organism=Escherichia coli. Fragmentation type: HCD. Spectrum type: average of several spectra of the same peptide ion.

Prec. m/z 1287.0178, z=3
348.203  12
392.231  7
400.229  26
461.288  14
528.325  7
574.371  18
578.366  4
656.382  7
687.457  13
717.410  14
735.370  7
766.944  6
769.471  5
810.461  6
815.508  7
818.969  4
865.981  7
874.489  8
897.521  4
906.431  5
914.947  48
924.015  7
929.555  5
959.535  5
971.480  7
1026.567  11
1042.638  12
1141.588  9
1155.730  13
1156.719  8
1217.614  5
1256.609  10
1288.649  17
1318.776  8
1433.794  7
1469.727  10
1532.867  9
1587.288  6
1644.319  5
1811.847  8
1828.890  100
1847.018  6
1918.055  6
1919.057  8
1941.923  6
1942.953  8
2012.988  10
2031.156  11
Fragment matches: y15 (1828.89) | y15²⁺ (914.95) | y3 (400.23) | b5 (574.37) | b4 (461.29) | b12²⁺ (717.41) | b6 (687.46) | b10 (1155.73) | b3 (348.20) | b9 (1042.64) | y8 (1026.57) | b18 (2031.16) | y10 (1256.61) | y12 (1469.73) | y17 (2012.99) | y9 (1141.59) | b13 (1532.87) | y15-NH3 (1811.85) | b11 (1318.78) | b10+i (1156.72) | b17+i (1919.06) | y16+i (1942.95) | b15²⁺ (874.49) | b16²⁺ (924.02) | b12 (1433.79) | y5 (656.38) | y16²⁺ (971.48) | y12²⁺ (735.37) | b15-NH3²⁺ (865.98) | y4 (528.33) | b7 (815.51) | y16 (1941.92) | b13²⁺ (766.94) | b16 (1847.02) | b17 (1918.06) | b14²⁺ (810.46) | b17²⁺ (959.54) | b8 (929.56) | y6 (769.47) | y15-NH3²⁺ (906.43) | b10²⁺ (578.37) | y7 (897.52)
Candidate peptides:
1. PLHLLIQNLLYDVSQVAIPFDNVDDEQIQKPQR [very high, 99%]
Molecular formula: C174H276N46O53
Intensity explained: 92%
Bond coverage: 25 of 32
Protein: Magnesium-transporting ATPase, P-type 1 (mgtA, P0ABB8)
Organism: Escherichia coli
Residues the ladder does not order: P1-H3, P19-D21, N22-V23, P31-R33